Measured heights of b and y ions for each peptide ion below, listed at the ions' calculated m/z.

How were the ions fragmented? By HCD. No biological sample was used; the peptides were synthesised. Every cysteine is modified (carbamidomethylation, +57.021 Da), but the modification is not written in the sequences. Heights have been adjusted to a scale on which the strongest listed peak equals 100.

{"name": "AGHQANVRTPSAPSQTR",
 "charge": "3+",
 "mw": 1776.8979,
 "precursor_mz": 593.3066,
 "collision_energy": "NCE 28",
 "msms": {"129.066": [1, "b2"],"175.119": [3, "y1"],"266.125": [34, "b3"],"294.659": [3, "y5++"],"394.183": [14, "b4"],"417.720": [4, "b8++"],"422.220": [4, "y8++"],"465.220": [6, "b5"],"468.244": [9, "b9++"],"472.743": [1, "y9++"],"491.257": [1, "y4"],"516.770": [1, "b10++"],"550.794": [9, "y10++"],"560.286": [3, "b11++"],"588.310": [21, "y5"],"595.805": [6, "b12++"],"600.328": [6, "y11++"],"657.350": [21, "y12++"],"659.347": [2, "y6"],"678.332": [3, "b7"],"687.847": [1, "b14++"],"692.868": [79, "y13++"],"746.379": [2, "y7"],"751.877": [1, "b15++"],"756.898": [100, "y14++"],"825.427": [4, "y15++"],"843.432": [8, "y8"],"853.938": [1, "y16++"],"935.481": [1, "b9"],"944.480": [2, "y9"]}}

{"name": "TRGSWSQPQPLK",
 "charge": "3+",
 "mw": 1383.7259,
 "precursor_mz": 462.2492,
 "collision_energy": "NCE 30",
 "msms": {"147.113": [19, "y1"],"258.156": [2, "b2"],"260.197": [7, "y2"],"291.684": [25, "y5++"],"294.648": [8, "b5++"],"338.164": [7, "b6++"],"357.250": [88, "y3"],"402.210": [16, "b4"],"485.308": [4, "y4"],"564.296": [25, "y10++"],"582.361": [100, "y5"],"588.289": [35, "b5"],"675.321": [27, "b6"],"710.420": [1, "y6"],"797.452": [3, "y7"],"803.379": [18, "b7"],"1028.491": [1, "b9"]}}

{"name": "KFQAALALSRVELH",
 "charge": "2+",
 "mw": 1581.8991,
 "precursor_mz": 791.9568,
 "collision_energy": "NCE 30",
 "msms": {"156.077": [100, "y1"],"269.161": [29, "y2"],"276.171": [10, "b2"],"398.203": [5, "y3"],"404.229": [12, "b3"],"475.266": [9, "b4"],"497.272": [3, "y4"],"546.303": [15, "b5"],"590.346": [3, "y11++"],"653.373": [7, "y5"],"654.375": [21, "y12++"],"657.880": [17, "b12++"],"659.388": [12, "b6"],"714.422": [22, "b13++"],"727.909": [23, "y13++"],"730.425": [10, "b7"],"740.405": [19, "y6"],"843.509": [7, "b8"],"853.489": [23, "y7"],"924.526": [47, "y8"],"1037.610": [36, "y9"],"1086.642": [4, "b10"],"1108.647": [36, "y10"],"1179.684": [32, "y11"],"1185.710": [4, "b11"],"1307.743": [15, "y12"],"1314.753": [16, "b12"],"1427.837": [18, "b13"],"1454.811": [5, "y13"]}}